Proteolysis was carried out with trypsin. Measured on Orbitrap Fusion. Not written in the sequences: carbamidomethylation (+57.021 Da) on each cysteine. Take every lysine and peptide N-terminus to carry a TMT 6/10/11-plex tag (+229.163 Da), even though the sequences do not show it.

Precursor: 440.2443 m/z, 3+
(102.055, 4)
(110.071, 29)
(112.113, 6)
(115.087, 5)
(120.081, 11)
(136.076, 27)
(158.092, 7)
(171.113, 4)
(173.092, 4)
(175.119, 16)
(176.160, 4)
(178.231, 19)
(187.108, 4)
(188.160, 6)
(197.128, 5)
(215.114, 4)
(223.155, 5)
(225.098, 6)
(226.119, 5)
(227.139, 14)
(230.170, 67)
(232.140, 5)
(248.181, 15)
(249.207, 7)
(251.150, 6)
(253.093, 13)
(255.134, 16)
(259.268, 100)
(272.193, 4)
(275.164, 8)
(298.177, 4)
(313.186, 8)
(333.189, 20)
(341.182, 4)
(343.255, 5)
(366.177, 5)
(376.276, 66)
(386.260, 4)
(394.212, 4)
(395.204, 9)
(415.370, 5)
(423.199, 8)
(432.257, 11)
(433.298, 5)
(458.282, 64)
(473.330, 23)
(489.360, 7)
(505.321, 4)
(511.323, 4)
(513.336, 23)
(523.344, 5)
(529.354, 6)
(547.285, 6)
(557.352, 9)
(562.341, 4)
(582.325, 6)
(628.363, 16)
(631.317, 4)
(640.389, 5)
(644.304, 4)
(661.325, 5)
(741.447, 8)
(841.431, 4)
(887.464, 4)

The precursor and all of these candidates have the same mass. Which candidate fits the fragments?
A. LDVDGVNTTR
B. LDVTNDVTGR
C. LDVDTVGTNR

B, peptide LDVTNDVTGR.

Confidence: 0.99
Fragment ions:
230.17 whole tag
458.28 b2
333.19 y3
175.12 y1
432.26 y4
557.35 b3
158.09 y1-NH3
529.35 a3
547.29 y5
343.26 b1
232.14 y2
640.39 b4-H2O
661.33 y6
215.11 y2-NH3
644.30 y6-NH3
887.46 b6